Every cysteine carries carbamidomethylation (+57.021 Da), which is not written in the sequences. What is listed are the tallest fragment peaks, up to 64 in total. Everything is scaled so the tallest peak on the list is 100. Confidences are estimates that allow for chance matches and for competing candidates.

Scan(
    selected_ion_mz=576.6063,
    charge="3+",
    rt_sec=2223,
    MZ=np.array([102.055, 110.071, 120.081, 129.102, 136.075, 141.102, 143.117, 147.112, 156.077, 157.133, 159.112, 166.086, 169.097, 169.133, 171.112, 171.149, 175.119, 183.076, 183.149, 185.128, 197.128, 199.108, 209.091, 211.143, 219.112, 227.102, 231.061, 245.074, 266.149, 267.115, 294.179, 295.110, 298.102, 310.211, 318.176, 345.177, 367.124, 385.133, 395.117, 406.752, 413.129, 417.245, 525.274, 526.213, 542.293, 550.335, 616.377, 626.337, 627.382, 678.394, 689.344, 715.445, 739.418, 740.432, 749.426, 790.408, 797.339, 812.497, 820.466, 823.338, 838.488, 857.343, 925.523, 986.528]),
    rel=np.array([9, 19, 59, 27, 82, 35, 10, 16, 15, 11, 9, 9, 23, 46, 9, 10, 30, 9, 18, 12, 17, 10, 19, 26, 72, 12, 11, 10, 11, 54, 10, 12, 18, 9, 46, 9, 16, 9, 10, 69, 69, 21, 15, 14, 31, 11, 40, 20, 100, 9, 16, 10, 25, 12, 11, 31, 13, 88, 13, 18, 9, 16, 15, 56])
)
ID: YMEDYTSVITNHVR (0.90)
PTMs: none
Molecular formula: C75H114N20O25S
Theoretical neutral mass: 1726.7985 Da
Mass error: -0.8 ppm
Cleavages seen: 6 of 13
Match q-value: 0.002
Interpreted peaks:
ion	m/z
imm(E)	102.055
imm(H)	110.071
imm(Y)	136.075
y1+	175.119
a2+	267.115
b2+	295.110
y5+	626.337
y6+	739.418
y7+	838.488
y8+	925.523

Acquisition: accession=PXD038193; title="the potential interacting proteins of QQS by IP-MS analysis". Sampled organism(s): Arabidopsis thaliana. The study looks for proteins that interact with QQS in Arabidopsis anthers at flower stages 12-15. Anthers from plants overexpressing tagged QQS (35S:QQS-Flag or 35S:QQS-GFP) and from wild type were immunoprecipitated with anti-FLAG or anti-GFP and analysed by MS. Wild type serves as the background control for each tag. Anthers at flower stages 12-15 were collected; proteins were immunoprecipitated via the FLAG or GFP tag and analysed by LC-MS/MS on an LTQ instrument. Recorded for this sample: material: anthers; time: flower stage 12-15; genotype: QQS overexpression (35S:QQS-Flag); extract: anti-FLAG immunoprecipitation. Proteins were proteolysed with trypsin. MS2 spectra: HCD, acquired on LTQ.